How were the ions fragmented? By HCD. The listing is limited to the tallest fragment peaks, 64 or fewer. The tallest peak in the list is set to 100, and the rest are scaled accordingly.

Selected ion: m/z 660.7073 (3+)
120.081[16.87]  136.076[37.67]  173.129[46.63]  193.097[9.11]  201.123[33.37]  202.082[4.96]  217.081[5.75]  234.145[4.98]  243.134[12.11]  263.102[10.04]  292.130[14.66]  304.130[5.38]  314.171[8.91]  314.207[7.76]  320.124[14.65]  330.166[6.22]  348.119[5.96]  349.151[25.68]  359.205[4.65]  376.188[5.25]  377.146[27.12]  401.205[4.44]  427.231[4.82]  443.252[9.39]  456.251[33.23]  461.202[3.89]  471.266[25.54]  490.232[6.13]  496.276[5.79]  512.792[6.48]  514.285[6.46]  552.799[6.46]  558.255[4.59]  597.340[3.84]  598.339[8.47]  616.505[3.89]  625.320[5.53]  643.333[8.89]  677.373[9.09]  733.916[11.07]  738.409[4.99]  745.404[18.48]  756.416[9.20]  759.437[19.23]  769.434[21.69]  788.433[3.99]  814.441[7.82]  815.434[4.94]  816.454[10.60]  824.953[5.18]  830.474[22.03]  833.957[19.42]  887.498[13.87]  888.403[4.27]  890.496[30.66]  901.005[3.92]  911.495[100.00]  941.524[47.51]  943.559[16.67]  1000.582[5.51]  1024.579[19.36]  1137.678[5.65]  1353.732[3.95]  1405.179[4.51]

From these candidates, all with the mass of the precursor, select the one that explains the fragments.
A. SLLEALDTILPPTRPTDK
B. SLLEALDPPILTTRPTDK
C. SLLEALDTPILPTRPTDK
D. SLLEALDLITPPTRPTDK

A fits best.

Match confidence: near certain
Fragment assignments: y7 814.441, y8 911.495, y8^2+ 456.251, y9 1024.579, y9^2+ 512.792, y12 1353.732, y12^2+ 677.373, y13^2+ 733.916, y14^2+ 769.434, y15^2+ 833.957, y16^2+ 890.496, b2 201.123, b3 314.207, b4 443.252, b5 514.285, y15-H2O^2+ 824.953, b5-H2O 496.276, a2 173.129, internal DT 217.081, internal LE 243.134, internal LEA 314.171, internal LDT 330.166, internal ALDT 401.205